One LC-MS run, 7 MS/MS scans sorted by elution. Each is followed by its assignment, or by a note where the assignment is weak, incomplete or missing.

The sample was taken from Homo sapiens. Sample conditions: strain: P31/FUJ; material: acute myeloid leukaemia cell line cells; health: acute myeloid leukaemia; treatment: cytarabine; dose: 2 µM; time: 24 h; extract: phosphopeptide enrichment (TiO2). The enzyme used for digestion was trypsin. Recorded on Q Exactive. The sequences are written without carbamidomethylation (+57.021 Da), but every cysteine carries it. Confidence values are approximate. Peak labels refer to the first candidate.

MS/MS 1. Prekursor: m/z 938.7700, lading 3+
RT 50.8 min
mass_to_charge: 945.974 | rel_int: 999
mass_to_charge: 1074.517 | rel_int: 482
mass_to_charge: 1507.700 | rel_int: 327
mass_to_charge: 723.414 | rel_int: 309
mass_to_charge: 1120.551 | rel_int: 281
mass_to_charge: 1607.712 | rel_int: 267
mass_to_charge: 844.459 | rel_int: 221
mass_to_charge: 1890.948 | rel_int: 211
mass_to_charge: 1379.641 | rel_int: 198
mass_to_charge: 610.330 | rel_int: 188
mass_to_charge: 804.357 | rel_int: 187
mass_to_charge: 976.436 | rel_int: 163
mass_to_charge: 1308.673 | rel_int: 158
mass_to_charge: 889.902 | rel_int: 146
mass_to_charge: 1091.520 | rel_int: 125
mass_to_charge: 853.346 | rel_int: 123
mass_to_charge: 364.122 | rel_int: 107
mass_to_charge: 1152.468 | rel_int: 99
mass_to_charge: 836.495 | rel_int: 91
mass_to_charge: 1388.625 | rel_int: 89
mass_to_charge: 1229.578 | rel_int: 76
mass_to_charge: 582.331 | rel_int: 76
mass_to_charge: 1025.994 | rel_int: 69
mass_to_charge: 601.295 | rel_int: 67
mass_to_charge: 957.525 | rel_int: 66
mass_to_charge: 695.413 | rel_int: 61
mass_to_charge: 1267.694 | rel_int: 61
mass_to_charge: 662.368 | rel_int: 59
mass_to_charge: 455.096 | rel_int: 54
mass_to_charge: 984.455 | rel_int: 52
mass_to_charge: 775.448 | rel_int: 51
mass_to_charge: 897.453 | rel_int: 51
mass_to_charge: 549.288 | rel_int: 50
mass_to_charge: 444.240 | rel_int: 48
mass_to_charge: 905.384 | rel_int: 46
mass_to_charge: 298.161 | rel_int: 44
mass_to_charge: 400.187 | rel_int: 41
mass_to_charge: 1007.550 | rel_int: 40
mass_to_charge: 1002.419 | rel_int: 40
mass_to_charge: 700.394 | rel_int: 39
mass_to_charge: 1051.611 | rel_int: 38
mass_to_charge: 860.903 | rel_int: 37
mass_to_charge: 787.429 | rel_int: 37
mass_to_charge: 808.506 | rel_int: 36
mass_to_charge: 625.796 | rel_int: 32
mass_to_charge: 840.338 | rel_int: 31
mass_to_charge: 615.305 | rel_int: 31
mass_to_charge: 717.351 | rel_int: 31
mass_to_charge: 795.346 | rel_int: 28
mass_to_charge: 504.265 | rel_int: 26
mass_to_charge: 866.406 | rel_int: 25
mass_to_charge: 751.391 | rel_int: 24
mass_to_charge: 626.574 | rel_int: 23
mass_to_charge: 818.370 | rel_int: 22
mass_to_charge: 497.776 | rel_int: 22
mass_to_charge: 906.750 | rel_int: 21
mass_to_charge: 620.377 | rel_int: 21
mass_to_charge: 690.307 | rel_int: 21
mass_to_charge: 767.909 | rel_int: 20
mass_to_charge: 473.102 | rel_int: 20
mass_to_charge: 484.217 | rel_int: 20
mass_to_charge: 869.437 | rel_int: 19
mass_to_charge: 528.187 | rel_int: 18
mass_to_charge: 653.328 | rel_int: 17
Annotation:
y8 700.394
y9 +S 787.429
y10 +G 844.459
y11 +L 957.525
y15 1267.694
b11-H2O 1152.468
Best hit: TEN(+0.98)GTCPSPPQPLS(+79.97)PAAALGSGSAAAVPK
Probability: 55%
Other candidates: other (45%)

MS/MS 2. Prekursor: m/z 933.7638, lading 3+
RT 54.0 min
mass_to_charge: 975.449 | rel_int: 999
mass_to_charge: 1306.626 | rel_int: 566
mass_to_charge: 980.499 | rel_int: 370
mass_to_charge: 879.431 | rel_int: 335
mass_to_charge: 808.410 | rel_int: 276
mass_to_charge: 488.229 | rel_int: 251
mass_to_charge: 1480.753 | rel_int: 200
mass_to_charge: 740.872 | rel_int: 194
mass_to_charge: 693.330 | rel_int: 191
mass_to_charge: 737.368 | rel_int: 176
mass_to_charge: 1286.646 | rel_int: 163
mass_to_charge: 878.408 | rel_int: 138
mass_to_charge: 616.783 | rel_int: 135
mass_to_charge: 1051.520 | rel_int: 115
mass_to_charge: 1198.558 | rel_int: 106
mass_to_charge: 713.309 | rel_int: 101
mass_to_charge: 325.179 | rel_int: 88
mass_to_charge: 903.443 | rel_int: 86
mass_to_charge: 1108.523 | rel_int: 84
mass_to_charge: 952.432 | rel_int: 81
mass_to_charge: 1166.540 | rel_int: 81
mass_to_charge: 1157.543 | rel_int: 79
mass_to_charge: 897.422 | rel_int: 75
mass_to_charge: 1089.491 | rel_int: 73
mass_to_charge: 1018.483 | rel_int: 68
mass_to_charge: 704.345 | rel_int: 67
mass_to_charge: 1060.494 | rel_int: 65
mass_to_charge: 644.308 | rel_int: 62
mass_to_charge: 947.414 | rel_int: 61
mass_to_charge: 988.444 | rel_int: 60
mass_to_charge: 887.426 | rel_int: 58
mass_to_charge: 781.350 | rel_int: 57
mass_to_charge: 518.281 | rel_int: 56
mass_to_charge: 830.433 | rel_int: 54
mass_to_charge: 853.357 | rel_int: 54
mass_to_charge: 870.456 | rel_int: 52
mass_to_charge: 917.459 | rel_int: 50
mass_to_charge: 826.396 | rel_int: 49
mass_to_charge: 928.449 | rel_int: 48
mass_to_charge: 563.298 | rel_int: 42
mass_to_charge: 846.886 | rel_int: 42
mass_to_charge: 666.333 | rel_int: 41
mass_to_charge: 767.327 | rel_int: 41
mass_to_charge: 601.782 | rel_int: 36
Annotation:
y6 666.333
y7 +D 781.350
y8 +P 878.408
y9 +P 975.449
y9++ 488.229
y12 +PTI 1286.646
y14 +PP 1480.753
y14++ 740.872
b7 713.309
b8 +L 826.396
b9 +A 897.422
b9-H2O 879.431
Best hit: GSNEDPILAPSGT(+79.97)PPPTIPPDETFGGR
Probability: 65%
Other candidates: GSNEDPILAPS(+79.97)GTPPPTIPPDETFGGR (25%)

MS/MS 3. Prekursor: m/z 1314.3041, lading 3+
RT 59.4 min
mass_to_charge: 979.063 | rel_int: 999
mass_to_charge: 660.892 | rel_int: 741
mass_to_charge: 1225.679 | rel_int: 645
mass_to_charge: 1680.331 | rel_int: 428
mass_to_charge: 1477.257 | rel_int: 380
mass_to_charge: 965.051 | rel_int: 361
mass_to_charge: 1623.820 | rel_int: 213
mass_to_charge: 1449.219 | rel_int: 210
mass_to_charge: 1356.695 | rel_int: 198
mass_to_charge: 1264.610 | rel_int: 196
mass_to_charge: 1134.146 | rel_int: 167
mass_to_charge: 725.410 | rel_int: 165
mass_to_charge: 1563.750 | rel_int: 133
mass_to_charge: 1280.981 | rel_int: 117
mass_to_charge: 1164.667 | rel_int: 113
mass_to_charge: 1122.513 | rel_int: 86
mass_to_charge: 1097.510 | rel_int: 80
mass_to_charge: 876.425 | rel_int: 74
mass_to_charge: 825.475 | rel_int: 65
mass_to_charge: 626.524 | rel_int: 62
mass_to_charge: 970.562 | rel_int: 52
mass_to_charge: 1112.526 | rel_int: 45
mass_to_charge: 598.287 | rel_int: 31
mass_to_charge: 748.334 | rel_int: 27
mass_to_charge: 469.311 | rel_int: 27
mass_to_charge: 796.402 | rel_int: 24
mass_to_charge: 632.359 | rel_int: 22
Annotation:
y12++ 660.892
y13++ +E 725.410
y15++ +TV 825.475
y18++ +PPL 979.063
y27++ 1449.219
b6 598.287
y18-NH3++ 970.562
y26-H2O++ 1356.695
y29-H3PO4++ 1477.257
y33-H3PO4++ 1680.331
Best hit: GPLSQN(+0.98)GSFGPS(+79.97)PVSGGECSPPLTVEPPVRPLSATLNR with an M+1 precursor
Probability: 55%
Other candidates: other (45%)

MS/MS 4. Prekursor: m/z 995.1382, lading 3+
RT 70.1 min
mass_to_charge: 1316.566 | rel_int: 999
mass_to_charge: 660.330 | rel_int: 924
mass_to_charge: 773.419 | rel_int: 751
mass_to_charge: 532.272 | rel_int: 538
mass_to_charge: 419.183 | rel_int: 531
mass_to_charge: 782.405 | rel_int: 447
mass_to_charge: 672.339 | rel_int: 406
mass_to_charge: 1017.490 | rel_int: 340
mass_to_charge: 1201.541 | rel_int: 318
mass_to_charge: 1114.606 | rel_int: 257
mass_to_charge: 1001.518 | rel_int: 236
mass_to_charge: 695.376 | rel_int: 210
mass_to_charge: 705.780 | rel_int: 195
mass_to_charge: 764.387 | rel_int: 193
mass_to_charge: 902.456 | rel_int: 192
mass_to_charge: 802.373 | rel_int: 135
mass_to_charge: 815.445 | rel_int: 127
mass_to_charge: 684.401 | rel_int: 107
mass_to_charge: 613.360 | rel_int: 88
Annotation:
y5 613.360
y6 +A 684.401
y7 +M 815.445
y8 +W 1001.518
y9 +L 1114.606
b11++ 705.780
Best hit: S(+79.97)RWSGSHQFEQLSGSILWMAPEVIR with an M+2 precursor
Probability: 50%
Other candidates: SRWSGS(+79.97)HQFEQLSGSILWMAPEVIR with an M+2 precursor (15%); SRWS(+79.97)GSHQFEQLSGSILWMAPEVIR with an M+2 precursor (15%); other (20%)

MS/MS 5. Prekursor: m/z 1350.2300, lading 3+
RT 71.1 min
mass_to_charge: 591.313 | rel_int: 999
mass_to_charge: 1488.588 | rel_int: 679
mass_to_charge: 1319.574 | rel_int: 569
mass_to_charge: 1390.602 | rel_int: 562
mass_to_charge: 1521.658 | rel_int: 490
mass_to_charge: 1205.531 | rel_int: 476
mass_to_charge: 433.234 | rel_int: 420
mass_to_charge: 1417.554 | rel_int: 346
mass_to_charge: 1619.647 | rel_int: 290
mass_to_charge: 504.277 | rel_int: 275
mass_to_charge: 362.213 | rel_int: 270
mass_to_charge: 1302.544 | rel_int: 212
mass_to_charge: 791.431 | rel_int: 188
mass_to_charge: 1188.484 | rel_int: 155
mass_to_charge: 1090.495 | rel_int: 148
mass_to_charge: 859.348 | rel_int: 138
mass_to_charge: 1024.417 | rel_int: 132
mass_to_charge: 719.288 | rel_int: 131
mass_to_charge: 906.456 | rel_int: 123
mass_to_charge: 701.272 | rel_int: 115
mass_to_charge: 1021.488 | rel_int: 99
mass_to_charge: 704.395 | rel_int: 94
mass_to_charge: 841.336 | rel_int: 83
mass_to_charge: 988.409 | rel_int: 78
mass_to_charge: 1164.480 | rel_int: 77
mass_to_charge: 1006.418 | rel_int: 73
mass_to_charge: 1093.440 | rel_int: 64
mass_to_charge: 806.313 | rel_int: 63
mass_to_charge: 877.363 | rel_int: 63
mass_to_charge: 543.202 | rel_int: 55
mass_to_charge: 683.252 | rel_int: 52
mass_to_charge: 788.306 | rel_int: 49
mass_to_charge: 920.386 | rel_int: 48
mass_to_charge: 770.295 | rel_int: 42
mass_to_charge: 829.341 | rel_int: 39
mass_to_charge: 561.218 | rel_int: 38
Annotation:
y5 504.277
y6 +S 591.313
y7 +I 704.395
y8 +S 791.431
y9 +D 906.456
y10 +D 1021.488
y11 +S(+79.97) 1188.484
y13 +ND 1417.554
y14 +A 1488.588
y15 +M 1619.647
b5 561.218
b7 +SA 719.288
b8 +S 806.313
b9 +A 877.363
b10 +F 1024.417
y11-H3PO4 1090.495
y12-H3PO4 1205.531
y13-H3PO4 1319.574
y14-H3PO4 1390.602
y15-H3PO4 1521.658
b5-H2O 543.202
b7-H2O 701.272
b8-H2O 788.306
b9-H2O 859.348
b10-H2O 1006.418
b11-H2O 1093.440
b12-H2O 1164.480
Best hit: SQSEESASAFSADDLM(+15.99)SIDLAEQMANDS(+79.97)DDSISAATNK with an M+1 precursor
Probability: 90%
Formula: C158H252N43O75PS2 | Monoisotopic mass: 4046.6406 Da | Intensity explained: 84% | Cleavages seen: 15 of 37

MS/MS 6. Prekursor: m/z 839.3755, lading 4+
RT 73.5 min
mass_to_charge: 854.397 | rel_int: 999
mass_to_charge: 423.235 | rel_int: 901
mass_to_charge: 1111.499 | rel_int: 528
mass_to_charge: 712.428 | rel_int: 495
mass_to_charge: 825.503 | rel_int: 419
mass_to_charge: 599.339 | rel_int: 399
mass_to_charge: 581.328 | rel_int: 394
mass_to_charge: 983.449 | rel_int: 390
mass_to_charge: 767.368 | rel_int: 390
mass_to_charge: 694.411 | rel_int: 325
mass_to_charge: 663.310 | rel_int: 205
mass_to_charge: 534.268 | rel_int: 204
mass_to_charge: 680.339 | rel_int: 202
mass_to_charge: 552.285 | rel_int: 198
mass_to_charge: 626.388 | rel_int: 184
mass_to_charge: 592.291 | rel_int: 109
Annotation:
y4 423.235
y5 +E 552.285
y6 +Q 680.339
y7 +S 767.368
y8 +S 854.397
y9 +E 983.449
y11 +GA 1111.499
b6 599.339
b7 +L 712.428
b8 +L 825.503
y5-H2O 534.268
y6-NH3 663.310
b6-H2O 581.328
b7-H2O 694.411
Best hit: LLTAAELLLDYDTGS(+79.97)EEAEEGAESSQEPVAH
Probability: 50%
Other candidates: LLTAAELLLDYDT(+79.97)GSEEAEEGAESSQEPVAH (30%); LLTAAELLLDY(+79.97)DTGSEEAEEGAESSQEPVAH (10%)

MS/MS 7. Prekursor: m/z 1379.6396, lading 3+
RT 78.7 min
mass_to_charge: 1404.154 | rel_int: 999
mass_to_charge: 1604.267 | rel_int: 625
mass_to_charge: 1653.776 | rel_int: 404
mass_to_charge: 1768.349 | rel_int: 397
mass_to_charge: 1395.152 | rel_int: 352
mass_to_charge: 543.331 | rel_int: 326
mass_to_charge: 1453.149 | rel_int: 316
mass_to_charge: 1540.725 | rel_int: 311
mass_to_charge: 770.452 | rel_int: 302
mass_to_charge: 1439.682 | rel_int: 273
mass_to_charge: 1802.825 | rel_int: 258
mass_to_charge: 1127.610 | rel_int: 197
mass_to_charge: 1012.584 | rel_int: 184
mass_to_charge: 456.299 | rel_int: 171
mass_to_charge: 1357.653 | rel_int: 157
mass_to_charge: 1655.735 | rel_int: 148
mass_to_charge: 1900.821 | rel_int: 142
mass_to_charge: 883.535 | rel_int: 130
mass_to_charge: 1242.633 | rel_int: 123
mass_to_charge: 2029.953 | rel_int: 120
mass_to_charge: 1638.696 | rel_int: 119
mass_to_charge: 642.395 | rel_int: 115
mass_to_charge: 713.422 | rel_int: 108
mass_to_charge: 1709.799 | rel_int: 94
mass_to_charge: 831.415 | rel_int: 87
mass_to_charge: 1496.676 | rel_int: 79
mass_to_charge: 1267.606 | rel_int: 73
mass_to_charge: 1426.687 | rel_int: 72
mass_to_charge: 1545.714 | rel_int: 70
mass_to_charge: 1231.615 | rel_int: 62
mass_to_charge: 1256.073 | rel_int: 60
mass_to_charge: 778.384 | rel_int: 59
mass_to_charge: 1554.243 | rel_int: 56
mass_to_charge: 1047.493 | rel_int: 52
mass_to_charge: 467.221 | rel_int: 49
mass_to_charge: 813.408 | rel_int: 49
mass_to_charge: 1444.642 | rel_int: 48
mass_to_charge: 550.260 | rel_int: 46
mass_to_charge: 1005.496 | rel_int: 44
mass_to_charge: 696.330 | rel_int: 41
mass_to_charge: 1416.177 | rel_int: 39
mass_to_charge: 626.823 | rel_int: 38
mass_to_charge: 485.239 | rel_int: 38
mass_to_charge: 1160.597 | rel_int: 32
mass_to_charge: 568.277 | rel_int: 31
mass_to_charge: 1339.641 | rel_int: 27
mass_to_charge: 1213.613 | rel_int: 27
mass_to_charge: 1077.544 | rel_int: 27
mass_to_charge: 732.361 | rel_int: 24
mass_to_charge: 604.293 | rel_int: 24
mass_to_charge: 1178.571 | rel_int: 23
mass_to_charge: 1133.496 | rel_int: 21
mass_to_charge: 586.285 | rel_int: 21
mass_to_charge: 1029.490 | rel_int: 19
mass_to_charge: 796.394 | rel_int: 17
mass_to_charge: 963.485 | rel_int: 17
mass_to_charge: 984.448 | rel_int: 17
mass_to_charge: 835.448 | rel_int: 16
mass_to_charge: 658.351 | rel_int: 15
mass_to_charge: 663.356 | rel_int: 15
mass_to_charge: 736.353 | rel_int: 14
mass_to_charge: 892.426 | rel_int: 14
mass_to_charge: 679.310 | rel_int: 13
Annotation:
y4 456.299
y5 +S 543.331
y6 +V 642.395
y7 +A 713.422
y8 +G 770.452
y9 +L 883.535
y10 +E 1012.584
y11 +D 1127.610
y12 +D 1242.633
y13 +D 1357.653
y15 +NS(+79.97) 1638.696
y17 +FD 1900.821
y26++ 1453.149
b7 604.293
b8 +Q 732.361
b9 +V 831.415
b11 +TD 1047.493
b12 +L 1160.597
b13 +A 1231.615
y13-H2O 1339.641
y14-H3PO4 1426.687
y15-H3PO4 1540.725
y16-H3PO4 1655.735
y17-H3PO4 1802.825
y19-H3PO4 2029.953
y26-H3PO4++ 1404.154
y26-NH3++ 1444.642
y27-H3PO4++ 1439.682
y30-H3PO4++ 1604.267
y31-H3PO4++ 1653.776
y33-H3PO4++ 1768.349
b6-H2O 485.239
b7-H2O 586.285
b9-H2O 813.408
b11-H2O 1029.490
b13-H2O 1213.613
internal PSLHD 550.260
Best hit: AGSSSLTQVTDLAPSLHDLDNIFDNS(+79.97)DDDELGAVSPALR with an M+1 precursor
Probability: 99%
Formula: C171H272N47O70P | Monoisotopic mass: 4134.8907 Da | Intensity explained: 84% | Cleavages seen: 18 of 38